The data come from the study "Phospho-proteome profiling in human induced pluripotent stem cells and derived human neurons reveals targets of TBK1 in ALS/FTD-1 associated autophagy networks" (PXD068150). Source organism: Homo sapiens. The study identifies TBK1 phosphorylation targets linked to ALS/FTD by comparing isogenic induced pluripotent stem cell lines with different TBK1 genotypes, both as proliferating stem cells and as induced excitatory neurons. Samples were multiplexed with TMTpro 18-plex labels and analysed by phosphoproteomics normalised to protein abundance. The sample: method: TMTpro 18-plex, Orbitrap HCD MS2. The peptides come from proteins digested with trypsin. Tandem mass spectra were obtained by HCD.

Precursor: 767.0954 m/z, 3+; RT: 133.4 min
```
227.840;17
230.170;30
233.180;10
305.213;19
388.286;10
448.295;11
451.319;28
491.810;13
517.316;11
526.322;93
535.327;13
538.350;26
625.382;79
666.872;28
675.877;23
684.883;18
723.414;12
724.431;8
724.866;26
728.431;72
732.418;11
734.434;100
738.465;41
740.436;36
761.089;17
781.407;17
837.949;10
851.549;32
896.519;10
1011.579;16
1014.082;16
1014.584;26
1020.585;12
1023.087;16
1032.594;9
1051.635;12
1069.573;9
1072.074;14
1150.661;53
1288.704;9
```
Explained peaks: y1 +K(+304.21) 451.319, y2 +S 538.350, y3 +S 625.382, y4 +I 738.465, y5 +I 851.549, y8 +PSD 1150.661, b3(2+) +(+304.21)-SK(+304.21)A 448.295, b4(2+) +S 491.810, b8(2+) 724.866, b9(2+) +I 781.407, b10(2+) +I 837.949, b5-98 1051.635, b5-98(2+) 526.322, b8-98(2+) 675.877, b9-98(2+) 732.418, p-98(3+) 734.434, p-18(3+) 761.089, tag ion 305.213
Suggested sequence: (+304.21)-SK(+304.21)ASS(+79.97)PSDIISSK(+304.21) (confidence 98%)
Modifications: a TMTpro tag on the N-terminus, a TMTpro tag on K2, phosphorylation on S5 and a TMTpro tag on K13
Formula: C78[13C]21H171N18[15N]6O34P
Error: -0.4 ppm
Share of listed intensity explained: 60%
Bond coverage: 8 of 12
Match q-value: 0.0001